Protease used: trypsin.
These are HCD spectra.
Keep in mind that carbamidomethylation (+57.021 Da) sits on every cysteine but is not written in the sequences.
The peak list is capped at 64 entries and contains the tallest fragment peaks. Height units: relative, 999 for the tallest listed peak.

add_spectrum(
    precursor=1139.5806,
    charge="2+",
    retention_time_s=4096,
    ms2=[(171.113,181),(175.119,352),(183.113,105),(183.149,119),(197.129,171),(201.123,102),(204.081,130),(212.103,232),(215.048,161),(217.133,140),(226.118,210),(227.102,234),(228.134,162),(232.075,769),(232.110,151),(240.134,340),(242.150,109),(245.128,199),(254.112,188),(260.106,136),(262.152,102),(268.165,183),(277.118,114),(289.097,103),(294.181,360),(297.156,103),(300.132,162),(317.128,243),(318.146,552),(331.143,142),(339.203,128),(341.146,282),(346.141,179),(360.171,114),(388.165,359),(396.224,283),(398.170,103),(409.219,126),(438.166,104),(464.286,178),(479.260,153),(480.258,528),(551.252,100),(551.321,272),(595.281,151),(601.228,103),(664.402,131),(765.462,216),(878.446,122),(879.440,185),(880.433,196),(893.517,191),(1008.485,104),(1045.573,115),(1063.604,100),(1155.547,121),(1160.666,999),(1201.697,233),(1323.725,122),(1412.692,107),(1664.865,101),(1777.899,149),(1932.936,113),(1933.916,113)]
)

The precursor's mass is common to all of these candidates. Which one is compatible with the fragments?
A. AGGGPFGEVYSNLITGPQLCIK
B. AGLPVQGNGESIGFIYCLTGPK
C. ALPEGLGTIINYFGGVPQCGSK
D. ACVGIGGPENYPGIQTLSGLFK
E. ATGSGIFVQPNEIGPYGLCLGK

Answer: D
Totals of matched b and y ions: 0 for A, 2 for B, 0 for C, 12 for D and 0 for E.

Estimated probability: 99%
Fragment annotation:
- y11, 1160.67
- b2, 232.08
- YPG internal, 318.15
- y2, 294.18
- b4, 388.17
- PGIQ internal, 396.22
- PEN internal, 341.15
- y5, 551.32
- CVG internal, 317.13
- GGP internal, 212.10
- y8, 893.52
- PGI internal, 268.17
- y4, 464.29
- GIG internal, 228.13
- y17, 1777.90
- b3, 331.14
- y6, 664.40
- a2, 204.08
- y12, 1323.73
- a4, 360.17
- GPEN internal, 398.17
- y10, 1063.60